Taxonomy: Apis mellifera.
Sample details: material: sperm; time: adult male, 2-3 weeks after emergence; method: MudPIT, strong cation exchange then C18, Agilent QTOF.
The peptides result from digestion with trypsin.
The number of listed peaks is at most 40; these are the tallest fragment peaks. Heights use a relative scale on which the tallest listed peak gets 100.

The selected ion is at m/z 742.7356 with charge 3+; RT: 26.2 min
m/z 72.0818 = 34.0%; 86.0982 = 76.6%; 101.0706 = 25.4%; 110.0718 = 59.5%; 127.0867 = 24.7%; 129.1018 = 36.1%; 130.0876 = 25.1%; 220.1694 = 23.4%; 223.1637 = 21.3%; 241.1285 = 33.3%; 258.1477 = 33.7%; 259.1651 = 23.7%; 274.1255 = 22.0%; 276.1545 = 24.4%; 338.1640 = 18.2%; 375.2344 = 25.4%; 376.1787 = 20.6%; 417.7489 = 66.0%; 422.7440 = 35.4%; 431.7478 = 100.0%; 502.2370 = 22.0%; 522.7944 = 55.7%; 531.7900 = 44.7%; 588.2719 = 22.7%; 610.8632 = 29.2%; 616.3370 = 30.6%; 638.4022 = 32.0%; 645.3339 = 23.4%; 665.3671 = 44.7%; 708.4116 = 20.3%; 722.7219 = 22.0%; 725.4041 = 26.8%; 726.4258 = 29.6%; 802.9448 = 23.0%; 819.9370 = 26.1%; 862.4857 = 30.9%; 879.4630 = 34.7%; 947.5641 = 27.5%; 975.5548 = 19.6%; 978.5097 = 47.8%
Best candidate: TRLPGISHLSWVFSGVNVEK, probability 99%
Modifications: none
Elemental formula: C102H160N28O28
Theoretical neutral mass: 2225.1957 Da
Error: -4.8 ppm
Share of listed intensity explained: 71%
Protein match: Succinate dehydrogenase [ubiquinone] flavoprotein subunit, mitochondrial (408734, A0A7M7M0E1)
Labelled peaks: {"72.0818": "imm. V", "86.0982": "imm. L/I", "110.0718": "imm. H", "129.1018": "y1-H2O", "130.0876": "y1-NH3", "241.1285": "b2-NH3", "258.1477": "b2", "276.1545": "y2", "375.2344": "y3", "422.7440": "b8-H2O++", "431.7478": "b8++", "522.7944": "b10-H2O++", "531.7900": "b10++", "616.3370": "b11-NH3++", "638.4022": "b6", "645.3339": "y6", "665.3671": "b12-H2O++", "708.4116": "b7-NH3", "725.4041": "b7", "819.9370": "b15++", "862.4857": "b8", "879.4630": "y8", "947.5641": "a9", "975.5548": "b9", "978.5097": "y9"}